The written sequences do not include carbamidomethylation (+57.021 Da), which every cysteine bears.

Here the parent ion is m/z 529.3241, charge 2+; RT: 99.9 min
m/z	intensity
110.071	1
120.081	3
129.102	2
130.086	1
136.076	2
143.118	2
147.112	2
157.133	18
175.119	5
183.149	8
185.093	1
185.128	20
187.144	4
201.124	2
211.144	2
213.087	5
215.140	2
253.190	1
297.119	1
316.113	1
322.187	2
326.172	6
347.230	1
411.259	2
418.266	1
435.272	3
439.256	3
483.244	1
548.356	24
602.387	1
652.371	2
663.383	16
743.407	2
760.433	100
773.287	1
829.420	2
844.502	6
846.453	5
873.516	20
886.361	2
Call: AILPDIIFR
Confidence: confident
Modifications: none | Chemical formula: C51H84N12O12 | Calculated monoisotopic mass: 1056.6332 Da | Matched intensity: 84% | Bonds covered: 7 of 8 | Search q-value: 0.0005 | Precursor neutral mass: 1056.634 Da | Order taken from the database: A1-I2
Ion assignments: F immonium = 120.08; a2+ = 157.13; y1+ = 175.12; internal LP-CO = 183.15; internal PD-CO = 185.09; b2+ = 185.13; internal LP = 211.14; internal PD = 213.09; y2+ = 322.19; internal LPD = 326.17; y3+ = 435.27; internal ILPD = 439.26; y4+ = 548.36; y5+ = 663.38; y6-NH3+ = 743.41; y6+ = 760.43; y7+ = 873.52

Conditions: The sample: organism: Cuerna striata; material: spermatostyles (pooled from several males); extract: SDS-PAGE gel slice, in-gel tryptic digest; fraction: gel slice 3. For digestion, trypsin was used. Mass spectrometer: Orbitrap Fusion Lumos.